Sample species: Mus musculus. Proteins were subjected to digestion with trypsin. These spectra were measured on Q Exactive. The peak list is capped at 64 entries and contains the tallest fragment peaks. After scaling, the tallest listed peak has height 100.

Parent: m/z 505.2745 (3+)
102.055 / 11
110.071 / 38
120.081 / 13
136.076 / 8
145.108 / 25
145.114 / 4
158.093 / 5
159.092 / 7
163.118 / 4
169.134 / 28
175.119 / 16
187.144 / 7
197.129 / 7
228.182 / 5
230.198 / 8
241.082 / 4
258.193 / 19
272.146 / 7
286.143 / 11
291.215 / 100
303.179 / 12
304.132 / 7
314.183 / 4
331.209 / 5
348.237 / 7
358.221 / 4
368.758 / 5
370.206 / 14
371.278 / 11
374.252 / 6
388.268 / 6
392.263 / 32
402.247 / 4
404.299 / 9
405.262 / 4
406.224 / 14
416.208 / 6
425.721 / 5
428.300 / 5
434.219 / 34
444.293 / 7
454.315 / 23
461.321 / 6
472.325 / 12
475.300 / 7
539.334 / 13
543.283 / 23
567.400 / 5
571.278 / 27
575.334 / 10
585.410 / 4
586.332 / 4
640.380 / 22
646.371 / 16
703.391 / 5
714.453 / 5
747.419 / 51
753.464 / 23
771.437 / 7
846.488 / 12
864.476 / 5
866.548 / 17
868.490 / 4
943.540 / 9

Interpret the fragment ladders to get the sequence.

Precursor (3+) at m/z 505.2745: neutral mass 1512.802 Da.

The y series goes from the C-terminus, and its starting value is water plus a proton (19.018):
y1 175.119: +156.101 = R
y? 331.209: +156.090 = maybe R, or G + V; order not shown
y? 444.293: +113.084 = L/I
y? 575.334: +131.041 = M
y? 646.371: +71.037 = A
y? 747.419: +101.048 = T
y? 846.488: +99.069 = V
y? 943.540: +97.052 = P
Gap from the last y ion to MH+: 570.27 = an unresolved gap

b series | from N-terminus | start H+ (1.007):
b2 303.179: +302.172 = maybe A + S, or G + T, after taking off the terminal +144.10; order not shown
b3 434.219: +131.040 = M
b4 571.278: +137.059 = H

Together the steps give [302.172]MHPVTAML[156.090]R, with each open stretch written as its mass. Each L may be isoleucine.

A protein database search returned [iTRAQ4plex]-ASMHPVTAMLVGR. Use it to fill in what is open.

Gap 302.172 -> [iTRAQ4plex]-AS (302.171)
Gap 156.090 -> VG (156.090)
The peptide's calculated mass is 1512.803 Da.

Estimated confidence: confident
Ions assigned: y7 at 747.419 | H immonium at 110.071 | b3 at 434.219 | b4 at 571.278 | cleaved tag at 145.108 | a4 at 543.283 | y1 at 175.119 | y6 at 646.371 | a3 at 406.224 | y8 at 846.488 | b2 at 303.179 | b4 2+ at 286.143 | y5 at 575.334 | y9 at 943.540 | int. TAM at 304.132 | y4 at 444.293 | b3-H2O at 416.208 | b7-H2O 2+ at 425.721 | y3 at 331.209 | y1-NH3 at 158.093 | y3-NH3 at 314.183